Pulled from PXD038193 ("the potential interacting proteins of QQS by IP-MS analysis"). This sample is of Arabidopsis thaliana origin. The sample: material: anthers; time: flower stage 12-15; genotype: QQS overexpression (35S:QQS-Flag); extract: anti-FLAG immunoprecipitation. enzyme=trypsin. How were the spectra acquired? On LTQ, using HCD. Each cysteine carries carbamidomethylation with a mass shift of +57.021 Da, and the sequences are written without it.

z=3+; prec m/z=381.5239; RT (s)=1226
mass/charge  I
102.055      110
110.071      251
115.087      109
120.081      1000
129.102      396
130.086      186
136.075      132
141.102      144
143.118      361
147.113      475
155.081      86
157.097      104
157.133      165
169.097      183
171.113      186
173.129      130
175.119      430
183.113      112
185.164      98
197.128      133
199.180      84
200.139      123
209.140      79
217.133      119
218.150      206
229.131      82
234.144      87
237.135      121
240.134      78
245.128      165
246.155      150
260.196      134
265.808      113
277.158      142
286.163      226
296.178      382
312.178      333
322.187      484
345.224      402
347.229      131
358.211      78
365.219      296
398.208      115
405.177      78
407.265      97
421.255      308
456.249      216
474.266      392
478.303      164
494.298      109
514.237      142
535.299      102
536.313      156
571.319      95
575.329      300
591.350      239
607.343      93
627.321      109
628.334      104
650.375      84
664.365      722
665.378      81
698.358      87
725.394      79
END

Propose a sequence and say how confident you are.
EAFPAISDHR (confidence 0.99)

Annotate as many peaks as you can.
ion	m/z
a1	102.06
imm(H)	110.07
imm(F)	120.08
y1	175.12
y7^3	265.81
y2	312.18
y7^2	398.21
y4	514.24
y5	627.32
y6	698.36